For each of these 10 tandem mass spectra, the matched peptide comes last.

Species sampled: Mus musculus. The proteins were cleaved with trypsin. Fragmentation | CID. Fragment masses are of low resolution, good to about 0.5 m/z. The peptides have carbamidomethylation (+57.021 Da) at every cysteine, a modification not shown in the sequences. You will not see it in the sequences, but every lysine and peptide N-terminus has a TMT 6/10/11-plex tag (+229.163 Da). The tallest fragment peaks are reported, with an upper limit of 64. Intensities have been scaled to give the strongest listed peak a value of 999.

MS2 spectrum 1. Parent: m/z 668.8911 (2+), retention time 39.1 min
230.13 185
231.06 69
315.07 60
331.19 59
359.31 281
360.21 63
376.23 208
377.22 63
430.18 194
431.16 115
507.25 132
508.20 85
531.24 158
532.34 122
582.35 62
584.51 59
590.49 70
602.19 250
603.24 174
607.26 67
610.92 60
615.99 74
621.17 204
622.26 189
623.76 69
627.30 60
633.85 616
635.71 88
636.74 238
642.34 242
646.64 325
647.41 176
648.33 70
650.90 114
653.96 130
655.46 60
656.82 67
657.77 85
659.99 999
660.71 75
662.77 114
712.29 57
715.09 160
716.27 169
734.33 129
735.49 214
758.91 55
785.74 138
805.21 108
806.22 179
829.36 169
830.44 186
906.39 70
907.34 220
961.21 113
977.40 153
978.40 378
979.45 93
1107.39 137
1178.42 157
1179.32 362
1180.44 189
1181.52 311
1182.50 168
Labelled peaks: 331.19 is a1 | 376.23 is y1 | 377.22 is y1 M+1 | 430.18 is b2 | 507.25 is y2 | 531.24 is b3 | 602.19 is b4 | 621.17 is y3 | 734.33 is y4 | 829.36 is b6 | 906.39 is y6 | 977.40 is y7
Possible identities:
- EATAINMK at M+1	confident

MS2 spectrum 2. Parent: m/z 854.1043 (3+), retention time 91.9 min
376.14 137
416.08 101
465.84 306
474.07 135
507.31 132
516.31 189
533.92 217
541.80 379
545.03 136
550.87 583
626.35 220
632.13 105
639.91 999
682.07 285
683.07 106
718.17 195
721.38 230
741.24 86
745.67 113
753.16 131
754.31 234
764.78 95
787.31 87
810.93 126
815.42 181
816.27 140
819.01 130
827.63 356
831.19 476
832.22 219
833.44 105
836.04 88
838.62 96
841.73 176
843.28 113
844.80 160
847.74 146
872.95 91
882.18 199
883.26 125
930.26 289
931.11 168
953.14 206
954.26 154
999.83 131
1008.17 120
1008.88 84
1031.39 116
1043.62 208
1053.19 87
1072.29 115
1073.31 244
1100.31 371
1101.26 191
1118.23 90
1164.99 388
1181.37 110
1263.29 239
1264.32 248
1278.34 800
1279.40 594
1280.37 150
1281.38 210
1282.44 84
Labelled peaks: 474.07 is y4 or b2 | 545.03 is y5 | 639.91 is y12(2+) | 682.07 is y6 | 683.07 is y6 M+1 | 718.17 is b4 | 721.38 is y13(2+) | 753.16 is y7 | 764.78 is y14(2+) | 815.42 is y15(2+) | 831.19 is b5 | 832.22 is b5 M+1 | 847.74 is precursor-H2O(3+) | 882.18 is y8 | 883.26 is y8 M+1 | 930.26 is b6 | 931.11 is b6 M+1 | 953.14 is y9 | 954.26 is y9 M+1 | 1031.39 is b7 | 1043.62 is b17(2+) or y19(2+) | 1100.31 is b18(2+) or b8-H2O | 1164.99 is b19(2+) | 1181.37 is y11 | 1278.34 is y12 | 1279.40 is y12 M+1 | 1281.38 is b9 | 1282.44 is b9 M+1
Possible identities:
- IMEDLVTSYPDLAEAHALEGR at M+1	confident

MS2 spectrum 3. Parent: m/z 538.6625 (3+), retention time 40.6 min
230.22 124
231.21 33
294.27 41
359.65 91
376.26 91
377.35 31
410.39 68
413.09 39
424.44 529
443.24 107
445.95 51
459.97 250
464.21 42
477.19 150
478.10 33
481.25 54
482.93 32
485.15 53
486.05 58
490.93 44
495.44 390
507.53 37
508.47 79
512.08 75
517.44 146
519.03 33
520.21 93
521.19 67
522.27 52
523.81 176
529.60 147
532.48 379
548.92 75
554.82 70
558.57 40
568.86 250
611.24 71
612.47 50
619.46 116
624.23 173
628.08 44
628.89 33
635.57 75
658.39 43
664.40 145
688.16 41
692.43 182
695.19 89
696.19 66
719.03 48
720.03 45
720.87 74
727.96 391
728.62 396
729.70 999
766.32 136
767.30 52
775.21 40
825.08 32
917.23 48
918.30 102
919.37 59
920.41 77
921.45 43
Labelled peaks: 359.65 is b2(2+) | 376.26 is y1 | 377.35 is y1 M+1 | 424.44 is b3(2+) | 459.97 is b4(2+) | 477.19 is y2 | 478.10 is y2 M+1 | 495.44 is b5(2+) | 532.48 is precursor-H2O(3+) | 568.86 is b6(2+) | 619.46 is b7(2+) | 624.23 is y3 | 695.19 is y4 | 766.32 is y5 | 767.30 is y5 M+1 | 918.30 is b4 | 919.37 is b4 M+1
Possible identities:
- KMEAAFTK at M+1	confident

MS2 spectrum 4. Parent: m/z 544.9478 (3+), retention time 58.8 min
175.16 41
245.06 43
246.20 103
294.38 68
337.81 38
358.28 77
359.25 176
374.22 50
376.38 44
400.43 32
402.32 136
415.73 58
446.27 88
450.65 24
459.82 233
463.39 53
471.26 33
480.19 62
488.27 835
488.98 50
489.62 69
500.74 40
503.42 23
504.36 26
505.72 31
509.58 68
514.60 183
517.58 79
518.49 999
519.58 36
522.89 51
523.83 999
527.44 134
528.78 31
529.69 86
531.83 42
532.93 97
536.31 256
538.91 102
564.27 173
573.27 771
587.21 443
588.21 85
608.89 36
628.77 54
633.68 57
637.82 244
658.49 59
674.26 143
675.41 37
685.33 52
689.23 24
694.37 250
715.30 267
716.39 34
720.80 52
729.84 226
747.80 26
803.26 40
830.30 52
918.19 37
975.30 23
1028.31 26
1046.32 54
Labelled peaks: 175.16 is y1 | 246.20 is y2 | 358.28 is y7(2+) | 359.25 is y3 | 402.32 is b5(2+) | 415.73 is y8(2+) | 446.27 is b2 | 459.82 is b6(2+) | 480.19 is y9(2+) | 488.27 is y4 | 523.83 is b8(2+) | 538.91 is precursor-H2O(3+) | 564.27 is b9-H2O(2+) | 573.27 is b9(2+) | 587.21 is y5 | 588.21 is y5 M+1 | 637.82 is b10(2+) | 658.49 is y6 | 674.26 is b4 | 675.41 is b4 M+1 | 685.33 is b11-H2O(2+) | 694.37 is b11(2+) | 715.30 is y7 | 716.39 is y7 M+1 | 729.84 is b12(2+)
Possible identities:
- SEVEEN[+0.9840]GAVEIAR	confident

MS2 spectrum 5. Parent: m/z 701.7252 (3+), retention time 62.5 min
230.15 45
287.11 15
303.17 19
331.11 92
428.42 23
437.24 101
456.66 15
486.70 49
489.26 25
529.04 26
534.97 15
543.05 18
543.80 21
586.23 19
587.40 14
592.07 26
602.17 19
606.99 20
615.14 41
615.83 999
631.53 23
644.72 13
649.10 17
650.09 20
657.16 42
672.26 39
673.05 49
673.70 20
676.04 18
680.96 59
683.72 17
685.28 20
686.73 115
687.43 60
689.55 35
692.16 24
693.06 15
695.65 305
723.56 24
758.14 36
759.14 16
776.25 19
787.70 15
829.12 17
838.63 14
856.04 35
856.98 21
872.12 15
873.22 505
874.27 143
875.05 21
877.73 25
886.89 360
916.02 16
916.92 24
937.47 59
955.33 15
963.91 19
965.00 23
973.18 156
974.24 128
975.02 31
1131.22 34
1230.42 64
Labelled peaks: 331.11 is b1 | 437.24 is y5(2+) or b6(2+) | 486.70 is y6(2+) | 529.04 is b3 | 543.80 is y7(2+) | 615.83 is y9(2+) or b10(2+) | 657.16 is b4 | 673.05 is y10(2+) | 695.65 is precursor-H2O(3+) | 723.56 is y11(2+) | 758.14 is b5 | 759.14 is b5 M+1 | 873.22 is y5 or b6 | 877.73 is y14-H2O(2+) | 886.89 is y14(2+) | 965.00 is b14(2+) | 1131.22 is b9
Possible identities:
- TPTQTN[+0.9840]GSNVPFKPR	fairly confident
- TPTQTNGSN[+0.9840]VPFKPR	doubtful

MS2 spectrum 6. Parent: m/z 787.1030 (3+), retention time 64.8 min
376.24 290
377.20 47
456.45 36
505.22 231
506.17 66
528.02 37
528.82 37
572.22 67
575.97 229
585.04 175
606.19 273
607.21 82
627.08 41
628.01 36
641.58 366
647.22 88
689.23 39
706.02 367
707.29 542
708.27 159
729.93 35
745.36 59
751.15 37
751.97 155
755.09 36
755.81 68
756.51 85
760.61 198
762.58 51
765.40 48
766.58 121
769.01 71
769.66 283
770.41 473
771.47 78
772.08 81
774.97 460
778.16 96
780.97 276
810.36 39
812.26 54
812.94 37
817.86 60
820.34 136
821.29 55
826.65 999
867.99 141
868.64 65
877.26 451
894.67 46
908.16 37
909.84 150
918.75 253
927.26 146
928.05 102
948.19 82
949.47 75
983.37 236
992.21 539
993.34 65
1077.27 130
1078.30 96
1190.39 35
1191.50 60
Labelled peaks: 376.24 is y1 | 377.20 is y1 M+1 | 505.22 is y2 | 506.17 is y2 M+1 | 572.22 is b3 | 585.04 is b9(2+) | 606.19 is y3 | 607.21 is y3 M+1 | 641.58 is b10(2+) | 689.23 is y4-H2O | 706.02 is b11(2+) | 707.29 is y4 | 708.27 is y4 M+1 | 769.66 is b12(2+) | 774.97 is y12(2+) | 780.97 is precursor-H2O(3+) | 810.36 is b5 | 820.34 is y5 | 821.29 is y5 M+1 | 826.65 is b13(2+) | 867.99 is b14-H2O(2+) | 877.26 is b14(2+) | 927.26 is b15(2+) | 983.37 is b16-NH3(2+) or b16-H2O(2+) | 992.21 is b16(2+)
Possible identities:
- NVETHTGSLIEQLTTEK at M+1	confident

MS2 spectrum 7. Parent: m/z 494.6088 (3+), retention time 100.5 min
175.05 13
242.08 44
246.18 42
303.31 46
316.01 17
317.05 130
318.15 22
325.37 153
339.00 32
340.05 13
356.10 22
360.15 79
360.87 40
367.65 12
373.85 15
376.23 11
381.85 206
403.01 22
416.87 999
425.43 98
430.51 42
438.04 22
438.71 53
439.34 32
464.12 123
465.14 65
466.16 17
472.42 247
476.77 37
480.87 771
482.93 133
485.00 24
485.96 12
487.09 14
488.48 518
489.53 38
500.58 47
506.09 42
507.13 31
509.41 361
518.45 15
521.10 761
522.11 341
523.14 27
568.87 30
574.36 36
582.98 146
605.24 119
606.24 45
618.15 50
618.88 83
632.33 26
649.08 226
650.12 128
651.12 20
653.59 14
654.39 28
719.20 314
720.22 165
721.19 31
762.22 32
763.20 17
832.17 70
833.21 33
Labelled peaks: 317.05 is y3 | 325.37 is y6(2+) | 381.85 is y7(2+) | 416.87 is b5(2+) | 438.71 is y8(2+) | 464.12 is y4 | 480.87 is b6(2+) | 506.09 is b2 | 509.41 is b7(2+) | 521.10 is y5 | 522.11 is y5 M+1 | 582.98 is b8(2+) | 605.24 is b3 | 606.24 is b3 M+1 | 618.15 is b9(2+) | 649.08 is y6 | 719.20 is b4 | 720.22 is b4 M+1 | 762.22 is y7 | 763.20 is y7 M+1
Possible identities:
- EFVNLQGFAAR at M+1	confident

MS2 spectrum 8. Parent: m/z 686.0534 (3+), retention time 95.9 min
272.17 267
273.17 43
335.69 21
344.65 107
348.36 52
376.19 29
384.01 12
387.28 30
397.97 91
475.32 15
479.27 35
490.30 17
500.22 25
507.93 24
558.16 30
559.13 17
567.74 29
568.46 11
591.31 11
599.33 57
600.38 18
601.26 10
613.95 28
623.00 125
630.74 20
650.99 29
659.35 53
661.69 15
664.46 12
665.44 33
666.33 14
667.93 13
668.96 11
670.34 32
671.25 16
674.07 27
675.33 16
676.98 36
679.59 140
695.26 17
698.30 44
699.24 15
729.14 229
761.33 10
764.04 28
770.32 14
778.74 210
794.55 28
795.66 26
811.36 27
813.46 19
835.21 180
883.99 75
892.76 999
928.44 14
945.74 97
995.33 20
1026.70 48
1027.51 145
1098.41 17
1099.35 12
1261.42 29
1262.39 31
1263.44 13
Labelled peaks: 272.17 is y2 | 348.36 is b4(2+) | 387.28 is y3 | 397.97 is b5(2+) | 479.27 is b6(2+) | 507.93 is b7(2+) | 599.33 is y5 | 600.38 is y5 M+1 | 613.95 is b9-H2O(2+) | 623.00 is b9(2+) | 670.34 is b10-H2O(2+) | 679.59 is b10(2+) | 698.30 is y6 | 699.24 is y6 M+1 | 729.14 is b11(2+) | 778.74 is b12(2+) | 811.36 is y7 | 835.21 is b13(2+) | 892.76 is b14(2+)
Possible identities:
- TLNHVYGTELVVLDPR at M+1	confident

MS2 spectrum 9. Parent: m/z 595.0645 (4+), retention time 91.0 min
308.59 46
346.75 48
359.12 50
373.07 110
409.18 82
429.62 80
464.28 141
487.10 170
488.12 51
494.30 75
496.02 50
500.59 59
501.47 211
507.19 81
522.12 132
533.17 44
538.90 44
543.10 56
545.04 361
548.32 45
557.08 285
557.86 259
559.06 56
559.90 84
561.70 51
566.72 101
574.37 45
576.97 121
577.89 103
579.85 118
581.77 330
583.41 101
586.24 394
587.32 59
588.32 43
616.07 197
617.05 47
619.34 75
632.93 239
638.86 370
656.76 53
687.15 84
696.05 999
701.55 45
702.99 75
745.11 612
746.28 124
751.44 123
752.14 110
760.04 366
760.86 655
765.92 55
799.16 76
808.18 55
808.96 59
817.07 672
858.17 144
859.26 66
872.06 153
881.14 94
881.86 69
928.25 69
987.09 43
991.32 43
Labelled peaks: 359.12 is b1 | 464.28 is y11(3+) | 487.10 is b2 | 488.12 is b2 M+1 | 500.59 is y8(2+) | 507.19 is y12(3+) | 522.12 is y4 | 545.04 is y13(3+) | 557.08 is y9(2+) | 616.07 is b3 | 617.05 is b3 M+1 | 632.93 is b8(2+) | 638.86 is y10(2+) | 696.05 is y11(2+) | 745.11 is b4 | 746.28 is b4 M+1 | 760.86 is y12(2+) | 817.07 is y13(2+) | 858.17 is b5 | 859.26 is b5 M+1 | 881.14 is y14(2+) | 928.25 is b13(2+)
Possible identities:
- EQEELENYIEHVLLHRP	confident

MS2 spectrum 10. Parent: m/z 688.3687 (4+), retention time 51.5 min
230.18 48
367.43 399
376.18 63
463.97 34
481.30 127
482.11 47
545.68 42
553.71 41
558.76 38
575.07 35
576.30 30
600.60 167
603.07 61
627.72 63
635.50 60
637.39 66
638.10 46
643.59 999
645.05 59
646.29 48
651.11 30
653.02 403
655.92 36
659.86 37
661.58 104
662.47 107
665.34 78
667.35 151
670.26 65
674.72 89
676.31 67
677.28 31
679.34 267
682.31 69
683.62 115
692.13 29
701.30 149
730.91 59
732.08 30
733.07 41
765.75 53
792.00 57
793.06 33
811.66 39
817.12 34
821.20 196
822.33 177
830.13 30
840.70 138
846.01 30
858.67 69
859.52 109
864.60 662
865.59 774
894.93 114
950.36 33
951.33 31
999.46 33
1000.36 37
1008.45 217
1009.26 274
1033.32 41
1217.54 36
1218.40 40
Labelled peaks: 367.43 is y2(2+) | 376.18 is y1 | 481.30 is y4(2+) | 600.60 is y10(3+) | 643.59 is y11(3+) | 674.72 is b9(2+) | 683.62 is precursor-H2O(4+) | 701.30 is y7(2+) | 821.20 is b5 or b11-H2O(2+) | 830.13 is b11(2+) | 950.36 is b6 | 1008.45 is b14(2+)
Possible identities:
- SCSQEERIEFYELDKK at M+2	confident